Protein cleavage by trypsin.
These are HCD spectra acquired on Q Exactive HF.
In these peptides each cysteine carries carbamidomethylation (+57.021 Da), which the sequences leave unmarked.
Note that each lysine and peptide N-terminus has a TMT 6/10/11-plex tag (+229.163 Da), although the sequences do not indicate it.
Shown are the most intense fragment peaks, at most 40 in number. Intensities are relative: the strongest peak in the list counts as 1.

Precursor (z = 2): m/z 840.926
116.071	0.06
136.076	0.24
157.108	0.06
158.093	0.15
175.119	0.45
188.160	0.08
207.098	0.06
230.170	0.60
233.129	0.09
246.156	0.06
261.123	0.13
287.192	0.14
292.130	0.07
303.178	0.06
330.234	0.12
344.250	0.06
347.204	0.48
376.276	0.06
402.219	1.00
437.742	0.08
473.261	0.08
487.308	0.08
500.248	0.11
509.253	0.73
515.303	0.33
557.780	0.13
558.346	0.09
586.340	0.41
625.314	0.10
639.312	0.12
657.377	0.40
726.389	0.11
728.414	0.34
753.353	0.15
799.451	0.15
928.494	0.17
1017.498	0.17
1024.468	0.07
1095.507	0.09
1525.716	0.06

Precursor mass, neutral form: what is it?
1679.837 Da, where the mass equals 2 times (m/z − 1.00728).

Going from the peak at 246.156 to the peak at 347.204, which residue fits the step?
Taking the difference yields 101.048, in agreement with threonine (T), residue mass 101.048.

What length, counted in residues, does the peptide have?
14 residues.

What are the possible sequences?
1) GDLAAAAEYQDTAR 0.99

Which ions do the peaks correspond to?
| m/z | ion |
|---|---|
| 136.076 | immonium Y |
| 157.108 | y1-H2O |
| 158.093 | y1-NH3 |
| 175.119 | y1 |
| 230.170 | cleaved tag |
| 246.156 | y2 |
| 287.192 | b1 |
| 292.130 | int. YQ |
| 347.204 | y3 |
| 402.219 | b2 |
| 487.308 | a3 |
| 515.303 | b3 |
| 558.346 | a4 |
| 586.340 | b4 |
| 657.377 | b5 |
| 728.414 | b6 |
| 753.353 | y6 |
| 799.451 | b7 |
| 928.494 | b8 |
| 1024.468 | y9 |
| 1095.507 | y10 |

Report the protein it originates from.
N-acetylneuraminate lyase (EHUX00137_LOCUS22839, A0A7S3SMW6), residues 245 to 258; it is shared, with other genes numbering 1.

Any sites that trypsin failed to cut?
No missed cleavages.

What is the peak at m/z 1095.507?
mz=1095.507; ion=y10; description=the last 10 residues (AAAEYQDTAR), charge 1+

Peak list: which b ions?
b1, b2, b3, b4, b5, b6, b7 and b8.